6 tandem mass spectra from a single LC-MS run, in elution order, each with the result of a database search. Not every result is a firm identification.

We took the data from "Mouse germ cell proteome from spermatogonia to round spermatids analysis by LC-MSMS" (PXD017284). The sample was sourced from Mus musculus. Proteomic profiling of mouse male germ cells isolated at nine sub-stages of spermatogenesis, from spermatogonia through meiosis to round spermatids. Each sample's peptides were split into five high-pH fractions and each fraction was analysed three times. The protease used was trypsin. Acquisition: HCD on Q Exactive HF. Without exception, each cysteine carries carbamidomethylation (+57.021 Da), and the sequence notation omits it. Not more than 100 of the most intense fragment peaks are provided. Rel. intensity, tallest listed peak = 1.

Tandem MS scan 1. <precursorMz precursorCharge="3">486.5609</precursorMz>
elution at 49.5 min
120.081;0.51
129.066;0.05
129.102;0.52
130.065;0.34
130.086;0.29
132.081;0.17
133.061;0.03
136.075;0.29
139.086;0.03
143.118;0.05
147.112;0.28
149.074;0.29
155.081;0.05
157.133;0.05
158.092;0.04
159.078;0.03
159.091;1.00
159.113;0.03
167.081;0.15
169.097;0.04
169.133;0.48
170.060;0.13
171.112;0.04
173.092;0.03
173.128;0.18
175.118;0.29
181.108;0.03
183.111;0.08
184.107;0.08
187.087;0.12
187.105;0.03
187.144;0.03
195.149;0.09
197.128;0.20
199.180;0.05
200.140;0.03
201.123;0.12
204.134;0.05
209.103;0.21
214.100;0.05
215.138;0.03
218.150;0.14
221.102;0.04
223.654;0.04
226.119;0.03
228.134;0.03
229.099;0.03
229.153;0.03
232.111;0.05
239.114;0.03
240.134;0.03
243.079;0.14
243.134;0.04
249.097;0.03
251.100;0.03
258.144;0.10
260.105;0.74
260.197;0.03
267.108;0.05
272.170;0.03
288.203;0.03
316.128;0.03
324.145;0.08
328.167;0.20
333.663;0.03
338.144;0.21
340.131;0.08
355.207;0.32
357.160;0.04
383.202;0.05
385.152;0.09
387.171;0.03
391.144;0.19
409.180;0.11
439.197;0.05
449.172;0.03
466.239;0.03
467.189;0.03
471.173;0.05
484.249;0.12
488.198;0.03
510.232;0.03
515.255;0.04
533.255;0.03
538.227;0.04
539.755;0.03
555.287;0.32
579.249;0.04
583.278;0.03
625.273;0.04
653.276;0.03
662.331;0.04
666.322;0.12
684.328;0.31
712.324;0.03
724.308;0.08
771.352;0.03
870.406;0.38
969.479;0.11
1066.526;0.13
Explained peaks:
147.112 → y1
218.150 → y2
355.207 → y3
484.249 → y4
555.287 → y5
684.328 → y6
870.406 → y7
969.479 → y8
1066.526 → y9
260.105 → b2
391.144 → b3
488.198 → b4
129.102 → y1-18
130.086 → y1-17
200.140 → y2-18
201.123 → y2-17
466.239 → y4-18
666.322 → y6-18
333.663 → y6-18^2
243.079 → b2-17
471.173 → b4-17
232.111 → a2
169.133 → int. PV-28
181.108 → int. HA-28
197.128 → int. PV
209.103 → int. HA
229.099 → int. MP
239.114 → int. EH-28
249.097 → int. EH-18
267.108 → int. EH
316.128 → int. WE
328.167 → int. MPV
338.144 → int. AEH
357.160 → int. QMP
409.180 → int. AEHA
467.189 → int. EAEH
712.324 → int. PVWEAE
159.091 → immonium W
Candidate sequences:
* MQMPVWEAEHAK isolated at M+1 | 0.99
Cleavages seen: 10 of 11; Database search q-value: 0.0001; Protein: Zinc finger protein 62 (Zfp62, Q8C827); Location: 887-898; Species: Mus musculus

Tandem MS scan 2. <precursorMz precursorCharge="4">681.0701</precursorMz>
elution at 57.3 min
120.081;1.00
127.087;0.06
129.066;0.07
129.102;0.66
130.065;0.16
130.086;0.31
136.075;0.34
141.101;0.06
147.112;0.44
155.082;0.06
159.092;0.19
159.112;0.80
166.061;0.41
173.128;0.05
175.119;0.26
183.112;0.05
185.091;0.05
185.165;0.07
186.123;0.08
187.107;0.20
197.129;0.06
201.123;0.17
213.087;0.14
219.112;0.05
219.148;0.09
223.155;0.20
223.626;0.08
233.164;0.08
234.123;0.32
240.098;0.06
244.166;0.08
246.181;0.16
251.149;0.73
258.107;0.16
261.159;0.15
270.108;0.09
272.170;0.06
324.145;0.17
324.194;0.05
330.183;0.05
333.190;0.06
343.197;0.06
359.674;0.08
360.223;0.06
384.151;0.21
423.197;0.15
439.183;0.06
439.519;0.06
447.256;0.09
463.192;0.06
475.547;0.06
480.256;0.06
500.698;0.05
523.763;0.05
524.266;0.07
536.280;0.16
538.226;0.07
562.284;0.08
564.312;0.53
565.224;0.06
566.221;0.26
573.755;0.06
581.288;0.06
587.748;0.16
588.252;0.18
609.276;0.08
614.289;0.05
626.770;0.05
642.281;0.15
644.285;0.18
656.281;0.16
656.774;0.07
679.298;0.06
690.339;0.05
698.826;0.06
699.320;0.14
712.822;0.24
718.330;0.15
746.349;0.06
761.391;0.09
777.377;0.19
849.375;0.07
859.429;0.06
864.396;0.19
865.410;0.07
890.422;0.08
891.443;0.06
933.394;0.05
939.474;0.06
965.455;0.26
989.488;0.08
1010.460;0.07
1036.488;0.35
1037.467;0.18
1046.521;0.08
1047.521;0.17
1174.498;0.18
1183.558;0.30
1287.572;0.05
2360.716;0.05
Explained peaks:
147.112 → y1
246.181 → y2
447.256 → y4
562.284 → y5
690.339 → y6
777.377 → y7
864.396 → y8
965.455 → y9
1036.488 → y10
1183.558 → y11
251.149 → b2
536.280 → b5
859.429 → b7
1287.572 → b11
644.285 → b11^2
712.822 → b12^2
475.547 → b12^3
129.102 → y1-18
130.086 → y1-17
223.155 → a2
423.197 → int. HGLD
566.221 → int. PDSEH
120.081 → immonium F
159.092 → immonium W
Candidate sequences:
* IHGLDWHPDSEHIFATSSQDNSVK isolated at M+1 | 0.98
Cleavages seen: 15 of 23; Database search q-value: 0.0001; Protein: GATOR2 complex protein WDR59 (Wdr59, Q8C0M0); Location: 194-217; Species: Mus musculus

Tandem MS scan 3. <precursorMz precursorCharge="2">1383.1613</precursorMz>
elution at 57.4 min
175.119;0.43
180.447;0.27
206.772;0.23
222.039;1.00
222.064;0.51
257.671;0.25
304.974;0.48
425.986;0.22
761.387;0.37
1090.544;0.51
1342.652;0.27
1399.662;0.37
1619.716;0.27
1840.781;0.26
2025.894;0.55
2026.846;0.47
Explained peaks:
175.119 → y1
761.387 → y8
1090.544 → y11
1342.652 → y13
1399.662 → y14
1619.716 → y16
2025.894 → y20
Candidate sequences:
* ATGPVLTVGEGYGYGHDSELSQASAAAR isolated at M+1 | 0.90
Cleavages seen: 7 of 27; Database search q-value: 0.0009

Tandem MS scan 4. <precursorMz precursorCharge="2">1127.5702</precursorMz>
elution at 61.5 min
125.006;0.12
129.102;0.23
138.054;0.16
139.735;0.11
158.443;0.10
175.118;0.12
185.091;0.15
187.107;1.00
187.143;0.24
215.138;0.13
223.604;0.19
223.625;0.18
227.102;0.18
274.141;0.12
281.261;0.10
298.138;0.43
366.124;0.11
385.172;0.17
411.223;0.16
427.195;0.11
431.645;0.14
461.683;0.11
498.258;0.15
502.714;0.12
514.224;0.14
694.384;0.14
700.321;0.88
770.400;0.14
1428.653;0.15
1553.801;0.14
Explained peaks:
187.107 → y2
274.141 → y3
700.321 → y8
1428.653 → y14
215.138 → b2
1553.801 → b14
385.172 → y4-17
694.384 → b7-18
187.143 → a2
185.091 → int. SP
227.102 → int. PE
298.138 → int. PEA
411.223 → int. PEAL
514.224 → int. PGGSQS
Candidate sequences:
* TISPEALLTQQDKQPGGSQSPA isolated at M+1 | 0.60
* another sequence or form | 0.40

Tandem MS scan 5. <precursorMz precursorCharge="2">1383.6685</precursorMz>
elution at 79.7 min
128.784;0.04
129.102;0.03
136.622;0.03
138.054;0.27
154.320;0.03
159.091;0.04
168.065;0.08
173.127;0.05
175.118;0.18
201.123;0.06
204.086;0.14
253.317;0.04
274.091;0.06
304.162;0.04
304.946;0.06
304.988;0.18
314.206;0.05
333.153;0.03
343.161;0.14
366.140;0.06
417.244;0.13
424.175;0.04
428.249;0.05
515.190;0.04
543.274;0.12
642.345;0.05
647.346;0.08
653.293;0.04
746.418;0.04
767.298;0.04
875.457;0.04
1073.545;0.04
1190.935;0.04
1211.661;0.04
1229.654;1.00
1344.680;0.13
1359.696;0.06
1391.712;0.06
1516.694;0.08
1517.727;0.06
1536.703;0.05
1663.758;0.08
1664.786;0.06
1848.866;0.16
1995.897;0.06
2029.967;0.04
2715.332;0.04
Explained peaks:
175.118 → y1
304.162 → y2
417.244 → y3
647.346 → y5
746.418 → y6
875.457 → y7
1229.654 → y10
1344.680 → y11
1848.866 → y16
201.123 → b2
314.206 → b3
428.249 → b4
543.274 → b5
642.345 → b6
1536.703 → b14
173.127 → a2
333.153 → int. QFG
343.161 → int. LND
Candidate sequences:
* SLLNDVQFGQFGDDPKEEVMVLER isolated at M+1 | 0.99
Cleavages seen: 14 of 23; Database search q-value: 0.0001; Protein: Cyclin-K (Ccnk, O88874); Location: 122-145; Species: Mus musculus

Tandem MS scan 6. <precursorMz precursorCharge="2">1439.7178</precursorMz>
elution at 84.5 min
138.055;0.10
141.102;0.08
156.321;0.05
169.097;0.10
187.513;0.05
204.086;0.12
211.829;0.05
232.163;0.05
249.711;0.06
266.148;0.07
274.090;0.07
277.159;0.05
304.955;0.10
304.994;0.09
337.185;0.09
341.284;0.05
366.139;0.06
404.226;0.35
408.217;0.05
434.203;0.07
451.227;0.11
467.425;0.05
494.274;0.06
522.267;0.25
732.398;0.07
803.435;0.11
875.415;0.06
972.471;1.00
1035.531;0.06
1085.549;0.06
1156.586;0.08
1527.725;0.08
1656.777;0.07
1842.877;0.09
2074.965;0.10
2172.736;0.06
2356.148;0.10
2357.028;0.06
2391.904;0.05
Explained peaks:
404.226 → y4
875.415 → y9
972.471 → y10
1085.549 → y11
1156.586 → y12
1527.725 → y15
1656.777 → y16
1842.877 → y18
2074.965 → y20
2356.148 → y23
169.097 → b2
266.148 → b3
337.185 → b4
408.217 → b5
522.267 → b6
732.398 → b8
803.435 → b9
1035.531 → b11
141.102 → a2
451.227 → int. PPAAN
Candidate sequences:
* APPAANPLATMSVELEEALPPTSADGTAR isolated at M+1 | 0.99
Cleavages seen: 15 of 28; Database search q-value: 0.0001; Protein: H1.10 linker histone (H1f10, A0A991ENW0); Location: 42-70; Species: Mus musculus